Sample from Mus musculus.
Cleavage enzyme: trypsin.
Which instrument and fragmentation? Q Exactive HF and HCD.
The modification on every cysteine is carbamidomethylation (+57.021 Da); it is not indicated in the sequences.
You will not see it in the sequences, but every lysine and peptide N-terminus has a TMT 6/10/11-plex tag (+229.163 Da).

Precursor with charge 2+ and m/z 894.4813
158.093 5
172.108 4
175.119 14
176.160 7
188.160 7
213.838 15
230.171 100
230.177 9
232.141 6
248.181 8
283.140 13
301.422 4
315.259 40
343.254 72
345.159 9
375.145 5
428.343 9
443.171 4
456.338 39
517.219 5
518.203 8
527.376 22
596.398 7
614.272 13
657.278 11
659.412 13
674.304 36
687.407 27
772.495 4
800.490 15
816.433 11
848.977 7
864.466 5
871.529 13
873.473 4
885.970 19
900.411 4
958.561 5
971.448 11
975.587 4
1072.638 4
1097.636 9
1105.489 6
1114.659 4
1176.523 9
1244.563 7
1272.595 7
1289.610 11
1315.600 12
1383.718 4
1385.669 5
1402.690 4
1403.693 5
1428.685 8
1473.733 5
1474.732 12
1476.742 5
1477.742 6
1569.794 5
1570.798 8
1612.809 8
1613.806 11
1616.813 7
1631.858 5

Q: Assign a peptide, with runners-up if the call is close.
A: LLACIASRPGQCGR
Match probability: 99%

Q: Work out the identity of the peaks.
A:
175.119  y1
232.141  y2
674.304  y6
343.254  b1
456.338  b2
527.376  b3
687.407  b4
800.490  b5
871.529  b6
958.561  b7
1114.659  b8
158.093  y1-NH3
375.145  y3-NH3
657.278  y6-NH3
900.411  y8-NH3
971.448  y9-NH3
1244.563  y11-NH3
1315.600  y12-NH3
1428.685  y13-NH3
1097.636  b8-NH3
315.259  a1
428.343  a2
659.412  a4
772.495  a5
885.970  prec-NH3^2
283.140  PGQ internal
345.159  LAC internal
443.171  PGQC internal
230.171  tag ion

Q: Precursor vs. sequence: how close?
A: Expected m/z 894.4821; deviation -0.9 ppm.

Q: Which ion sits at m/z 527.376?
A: Peak m/z 527.376 -> b3: the first 3 residues (LLA), charge 1+.

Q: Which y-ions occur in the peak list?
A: y1, y2 and y6.